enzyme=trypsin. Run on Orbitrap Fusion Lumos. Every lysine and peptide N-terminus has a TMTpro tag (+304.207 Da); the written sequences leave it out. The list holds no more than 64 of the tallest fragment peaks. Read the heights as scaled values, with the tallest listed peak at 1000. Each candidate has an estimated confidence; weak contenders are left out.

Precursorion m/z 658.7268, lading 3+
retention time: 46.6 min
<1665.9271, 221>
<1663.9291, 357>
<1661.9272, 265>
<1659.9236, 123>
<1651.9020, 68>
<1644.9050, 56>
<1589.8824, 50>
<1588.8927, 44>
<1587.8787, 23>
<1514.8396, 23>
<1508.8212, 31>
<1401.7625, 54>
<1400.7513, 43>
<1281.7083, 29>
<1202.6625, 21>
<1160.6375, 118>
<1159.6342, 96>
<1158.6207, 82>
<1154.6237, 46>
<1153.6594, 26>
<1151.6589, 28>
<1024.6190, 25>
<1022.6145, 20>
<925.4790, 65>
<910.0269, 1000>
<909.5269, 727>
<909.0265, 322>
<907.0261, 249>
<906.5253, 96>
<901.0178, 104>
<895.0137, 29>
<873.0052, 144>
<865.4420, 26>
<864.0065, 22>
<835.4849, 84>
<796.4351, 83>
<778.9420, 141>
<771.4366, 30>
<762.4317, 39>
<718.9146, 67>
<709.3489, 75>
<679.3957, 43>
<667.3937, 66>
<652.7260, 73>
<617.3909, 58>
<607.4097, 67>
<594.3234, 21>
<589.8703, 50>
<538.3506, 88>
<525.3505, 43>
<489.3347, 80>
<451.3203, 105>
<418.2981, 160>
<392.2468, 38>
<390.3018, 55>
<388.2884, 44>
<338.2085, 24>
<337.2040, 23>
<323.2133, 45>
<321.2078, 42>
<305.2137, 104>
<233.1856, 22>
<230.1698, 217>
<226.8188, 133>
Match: LAQKEEESK [very high]
Mods: only the fixed ones; Chemical formula: C68[13C]21H151N15[15N]6O27; Calculated monoisotopic mass: 1973.1615 Da; Error: -1.5 ppm; Share of listed intensity explained: 20%; Bonds covered: 8 of 8; Order not shown by the fragments: none
Peak assignments:
mz,ion
305.2137,cleaved tag
390.3018,a1
418.2981,b1
451.3203,y1
489.3347,b2
525.3505,b4(2+)
538.3506,y2
589.8703,b5(2+)
617.3909,b3
652.7260,precursor-H2O(3+)
667.3937,y3
679.3957,y6(2+)
718.9146,b7(2+)
762.4317,b8(2+)
778.9420,y8(2+)
796.4351,y4
925.4790,y5